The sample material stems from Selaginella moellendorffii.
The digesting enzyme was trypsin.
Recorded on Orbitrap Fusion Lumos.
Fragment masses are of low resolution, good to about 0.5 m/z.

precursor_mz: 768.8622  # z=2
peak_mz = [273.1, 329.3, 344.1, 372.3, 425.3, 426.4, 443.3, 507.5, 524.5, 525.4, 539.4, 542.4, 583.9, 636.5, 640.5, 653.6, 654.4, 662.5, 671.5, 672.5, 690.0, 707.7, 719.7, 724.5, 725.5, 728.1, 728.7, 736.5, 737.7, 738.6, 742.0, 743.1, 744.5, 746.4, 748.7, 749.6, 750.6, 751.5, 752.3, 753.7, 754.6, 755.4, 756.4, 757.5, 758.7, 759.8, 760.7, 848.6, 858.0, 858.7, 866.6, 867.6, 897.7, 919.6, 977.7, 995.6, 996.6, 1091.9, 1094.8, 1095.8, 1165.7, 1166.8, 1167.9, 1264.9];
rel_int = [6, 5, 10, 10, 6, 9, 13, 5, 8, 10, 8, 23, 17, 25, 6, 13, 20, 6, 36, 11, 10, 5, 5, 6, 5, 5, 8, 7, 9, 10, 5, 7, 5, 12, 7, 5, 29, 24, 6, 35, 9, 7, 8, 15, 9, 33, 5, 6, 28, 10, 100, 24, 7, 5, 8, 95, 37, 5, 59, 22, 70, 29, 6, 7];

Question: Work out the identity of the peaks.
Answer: 640.5 y6 | 866.6 y8 | 995.6 y9 | 1094.8 y10 | 1165.7 y11 | 1264.9 y12 | 690.0 y13(2+) | 372.3 b4 | 443.3 b5 | 542.4 b6 | 671.5 b7 | 897.7 b9 | 848.6 y8-H2O | 977.7 y9-H2O | 426.4 b5-NH3 | 524.5 b6-H2O | 525.4 b6-NH3 | 654.4 b7-NH3 | 750.6 b8-H2O | 759.8 parent-H2O(2+) | 672.5 b7 M+1 | 867.6 y8 M+1 | 996.6 y9 M+1 | 1095.8 y10 M+1 | 1166.8 y11 M+1

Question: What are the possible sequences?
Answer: SANVAVEPEGSFDSK
Match probability: 0.99

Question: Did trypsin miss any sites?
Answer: None present.